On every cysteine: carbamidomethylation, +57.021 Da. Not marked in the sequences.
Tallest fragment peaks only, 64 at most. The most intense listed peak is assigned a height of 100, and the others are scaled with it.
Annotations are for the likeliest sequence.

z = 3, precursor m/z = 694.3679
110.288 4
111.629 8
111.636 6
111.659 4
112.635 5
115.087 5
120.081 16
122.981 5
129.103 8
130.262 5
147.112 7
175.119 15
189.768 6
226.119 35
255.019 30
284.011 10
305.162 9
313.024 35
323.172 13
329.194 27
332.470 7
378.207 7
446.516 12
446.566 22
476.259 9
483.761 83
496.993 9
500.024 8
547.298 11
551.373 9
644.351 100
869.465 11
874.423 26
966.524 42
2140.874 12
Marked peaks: 175.12 y1; 329.19 y3; 476.26 y4; 547.30 y5; 644.35 y6; 869.47 y8; 966.52 y9; 483.76 y9^2; 874.42 b9; 226.12 QP internal; 323.17 QPP internal; 120.08 immonium F
Plausible peptides:
- LPLSGGSDFLQPPQPAFPGR (0.90)
PTMs: none
Precursor error: +3.7 ppm
Cleavages seen: 8 of 19
Residues whose order the peaks leave open: L1-F9, L10-Q11, P13-Q14, P18-G19

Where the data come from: The biological material was derived from Homo sapiens. MS2 fragmentation method: HCD.